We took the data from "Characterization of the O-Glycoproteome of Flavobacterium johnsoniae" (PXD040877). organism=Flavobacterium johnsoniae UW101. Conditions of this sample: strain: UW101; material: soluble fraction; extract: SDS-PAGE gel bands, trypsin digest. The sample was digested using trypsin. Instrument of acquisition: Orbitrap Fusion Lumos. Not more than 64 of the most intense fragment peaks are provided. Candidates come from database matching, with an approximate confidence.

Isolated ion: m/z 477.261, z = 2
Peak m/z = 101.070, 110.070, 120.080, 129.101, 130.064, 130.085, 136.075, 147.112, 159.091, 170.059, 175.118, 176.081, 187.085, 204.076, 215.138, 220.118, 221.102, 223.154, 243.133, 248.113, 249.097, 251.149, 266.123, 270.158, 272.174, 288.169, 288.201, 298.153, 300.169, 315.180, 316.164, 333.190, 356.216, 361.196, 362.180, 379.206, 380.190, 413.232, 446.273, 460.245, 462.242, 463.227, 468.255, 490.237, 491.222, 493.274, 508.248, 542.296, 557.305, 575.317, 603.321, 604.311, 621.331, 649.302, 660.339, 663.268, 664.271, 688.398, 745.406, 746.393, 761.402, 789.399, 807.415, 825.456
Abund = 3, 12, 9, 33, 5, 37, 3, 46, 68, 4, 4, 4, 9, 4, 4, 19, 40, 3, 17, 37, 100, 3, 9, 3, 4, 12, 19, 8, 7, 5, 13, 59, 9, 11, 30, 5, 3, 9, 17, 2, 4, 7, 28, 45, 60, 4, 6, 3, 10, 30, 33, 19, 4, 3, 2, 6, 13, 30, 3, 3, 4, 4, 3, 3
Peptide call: QHIEIWK (prob. 99%)
Chemical formula: C45H68N12O11
Calculated mass: 952.5131 Da
Matched intensity: 79%
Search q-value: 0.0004
Organism: Flavobacterium johnsoniae
Observed mass: 952.507 Da
Order not fixed by the main ion series: none
Annotated peaks: {"147.112": "y1", "333.190": "y2", "446.273": "y3", "575.317": "y4", "688.398": "y5", "825.456": "y6", "413.232": "y6^2", "266.123": "b2", "379.206": "b3", "508.248": "b4", "621.331": "b5", "807.415": "b6", "129.101": "y1-H2O", "130.085": "y1-NH3", "315.180": "y2-H2O", "316.164": "y2-NH3", "557.305": "y4-H2O", "248.113": "b2-H2O", "249.097": "b2-NH3", "361.196": "b3-H2O", "362.180": "b3-NH3", "490.237": "b4-H2O", "491.222": "b4-NH3", "603.321": "b5-H2O", "789.399": "b6-H2O", "101.070": "a1", "468.255": "precursor-H2O^2", "215.138": "internal IE-CO", "223.154": "internal HI-CO", "243.133": "internal IE", "251.149": "internal HI", "272.174": "internal IW-CO", "300.169": "internal IW", "356.216": "internal IEI", "380.190": "internal HIE", "493.274": "internal HIEI", "542.296": "internal IEIW", "110.070": "immonium H", "159.091": "immonium W"}